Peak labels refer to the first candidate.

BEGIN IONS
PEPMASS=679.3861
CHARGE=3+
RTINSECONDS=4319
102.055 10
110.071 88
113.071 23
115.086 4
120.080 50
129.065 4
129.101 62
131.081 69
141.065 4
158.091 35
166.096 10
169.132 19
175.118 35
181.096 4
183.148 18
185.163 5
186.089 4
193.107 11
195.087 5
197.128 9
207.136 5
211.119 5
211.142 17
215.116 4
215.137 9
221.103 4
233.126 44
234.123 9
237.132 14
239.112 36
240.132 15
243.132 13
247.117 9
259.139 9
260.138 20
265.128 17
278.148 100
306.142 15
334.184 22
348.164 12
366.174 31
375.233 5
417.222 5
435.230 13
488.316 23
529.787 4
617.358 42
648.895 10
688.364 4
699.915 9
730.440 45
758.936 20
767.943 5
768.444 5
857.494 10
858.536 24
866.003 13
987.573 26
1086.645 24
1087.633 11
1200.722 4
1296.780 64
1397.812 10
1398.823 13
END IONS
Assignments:
* 278.148 = a2
* 110.071 = imm H
* 131.081 = a1
* 1296.780 = y11
* 120.080 = imm F
* 730.440 = y6
* 617.358 = y5
* 239.112 = int. HT
* 158.091 = y1-NH3
* 175.118 = y1
* 987.573 = y8
* 858.536 = y7
* 1086.645 = y9
* 488.316 = y4
* 334.184 = int. PVH
* 758.936 = y13-H2O^2+
* 169.132 = int. PV-CO
* 183.148 = int. PI-CO
* 211.142 = int. PI
* 306.142 = b2
* 237.132 = int. VH
* 435.230 = int. PVHT
* 243.132 = int. IE
* 866.003 = y15^2+
* 857.494 = y15-NH3^2+
* 648.895 = y11^2+
* 102.055 = imm E
* 197.128 = int. PV
* 215.137 = int. IE-CO
* 259.139 = y2-NH3
* 375.233 = y3
* 211.119 = int. HT-CO
* 768.444 = y13^2+ isotope
* 767.943 = y13^2+
* 221.103 = int. HT-H2O
Suggested sequence: (+57.02)-TFPVHTPIVEKIELVTR (likely, 70%); alternatively another sequence or form (unlikely, 30%)
Observed mass: 2035.136 Da

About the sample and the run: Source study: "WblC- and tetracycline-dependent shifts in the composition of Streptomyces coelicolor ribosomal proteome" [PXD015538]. Organism: Streptomyces coelicolor A3(2). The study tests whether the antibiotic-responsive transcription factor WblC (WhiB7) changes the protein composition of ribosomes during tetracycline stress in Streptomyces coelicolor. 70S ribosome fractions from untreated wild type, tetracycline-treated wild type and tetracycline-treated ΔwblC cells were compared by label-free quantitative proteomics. Experimental condition: strain: A3(2); material: 70S ribosome fraction; genotype: wblC deletion mutant; treatment: tetracycline; dose: 0.25 µg/ml; time: 2 h. Proteins were digested with trypsin. These are HCD spectra acquired on Q Exactive.